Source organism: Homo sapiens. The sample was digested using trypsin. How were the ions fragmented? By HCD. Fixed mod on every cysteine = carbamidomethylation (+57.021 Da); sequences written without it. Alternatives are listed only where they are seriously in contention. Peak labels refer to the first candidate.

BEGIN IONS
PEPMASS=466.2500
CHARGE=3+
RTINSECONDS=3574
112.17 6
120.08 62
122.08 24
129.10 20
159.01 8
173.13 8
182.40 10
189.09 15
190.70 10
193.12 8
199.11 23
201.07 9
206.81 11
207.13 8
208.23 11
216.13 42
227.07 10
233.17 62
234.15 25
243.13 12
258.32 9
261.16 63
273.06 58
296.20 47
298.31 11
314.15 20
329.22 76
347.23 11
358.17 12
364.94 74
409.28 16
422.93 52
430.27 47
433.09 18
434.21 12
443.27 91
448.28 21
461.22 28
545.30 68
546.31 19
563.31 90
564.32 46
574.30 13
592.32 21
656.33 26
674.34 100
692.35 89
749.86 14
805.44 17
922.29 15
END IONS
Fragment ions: Imm-F = 120.08, y1-H2O = 129.10, y2-H2O = 216.13, a2 = 233.17, y2 = 234.15, LE internal = 243.13, b2 = 261.16, y3-H2O = 329.22, y3 = 347.23, y4-H2O = 430.27, y4 = 448.28, b4-H2O = 461.22, y5-H2O = 545.30, y5 = 563.31, b5-H2O = 574.30, b5 = 592.32, y6-H2O = 674.34, y6 = 692.35, y7 = 805.44
Proposed peptide: LFMSLLEDTLSK
How sure: confident
PTMs: none; Formula: C63H105N13O20S; From protein: Ubiquitin carboxyl-terminal hydrolase 48 (USP48, Q86UV5); Neutral mass: 1395.728 Da; Order taken from the database: L1-F2, M3-L5, S11-K12